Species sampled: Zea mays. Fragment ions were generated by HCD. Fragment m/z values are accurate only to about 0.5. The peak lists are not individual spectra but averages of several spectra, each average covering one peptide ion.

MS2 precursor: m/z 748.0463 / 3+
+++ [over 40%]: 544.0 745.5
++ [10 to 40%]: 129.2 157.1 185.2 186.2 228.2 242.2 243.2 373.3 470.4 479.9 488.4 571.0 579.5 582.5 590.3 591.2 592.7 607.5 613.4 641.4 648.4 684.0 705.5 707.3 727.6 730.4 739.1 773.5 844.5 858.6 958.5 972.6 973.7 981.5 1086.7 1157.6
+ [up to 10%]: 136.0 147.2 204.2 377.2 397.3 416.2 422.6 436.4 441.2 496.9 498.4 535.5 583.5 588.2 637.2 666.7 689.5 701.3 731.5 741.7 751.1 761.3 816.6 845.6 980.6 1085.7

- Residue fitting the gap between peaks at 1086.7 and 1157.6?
  The match is alanine (A): gap 70.9, residue mass 71.0.

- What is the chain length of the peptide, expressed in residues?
  21 residues long.

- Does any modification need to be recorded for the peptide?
  Yes, list carbamidomethylation on C6.

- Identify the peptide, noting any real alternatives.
  RVLEDC[Carbamidomethyl]ANQALNLPGSAQTGK
Assignment confidence: confident

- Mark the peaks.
  147.2 y1, 185.2 b3^2+, 204.2 y2, 228.2 a2, 373.3 y8^2+, 479.9 b8^2+, 498.4 b4, 613.4 b5, 648.4 y7, 684.0 b12-H2O^2+, 745.5 y8, 773.5 b6, 844.5 b7, 845.6 b7 isotope, 858.6 y9, 958.5 b8, 972.6 y10, 973.7 y10 isotope, 1085.7 y11, 1086.7 b9, 1157.6 b10